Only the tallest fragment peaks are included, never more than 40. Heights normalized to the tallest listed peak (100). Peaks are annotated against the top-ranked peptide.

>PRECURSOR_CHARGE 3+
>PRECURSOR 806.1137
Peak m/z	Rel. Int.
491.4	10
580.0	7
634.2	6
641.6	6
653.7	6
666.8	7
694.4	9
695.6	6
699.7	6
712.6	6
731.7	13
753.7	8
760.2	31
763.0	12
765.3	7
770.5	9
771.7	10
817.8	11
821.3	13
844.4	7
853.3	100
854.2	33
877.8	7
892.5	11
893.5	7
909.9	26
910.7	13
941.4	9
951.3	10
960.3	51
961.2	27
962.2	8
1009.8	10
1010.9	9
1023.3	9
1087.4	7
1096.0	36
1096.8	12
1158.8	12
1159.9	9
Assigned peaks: y14++ at 760.2; y15++ +N at 817.8; y16++ +A at 853.3; y17++ +I at 909.9; y18++ +T at 960.3; y19++ +V at 1009.8; y21++ +GD at 1096.0; b7 at 712.6; b7-H2O or y12-H2O++ at 694.4
Match: LLGDVTIANGGVM[Oxidation]PNIHS[Formyl]LLLPK, probability 0.75
Precursor neutral mass: 2415.319 Da

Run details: The sample is from Arabidopsis thaliana. Digestion enzyme: trypsin. Recorded on LTQ Orbitrap Velos. Fragment masses are of low resolution, good to about 0.5 m/z.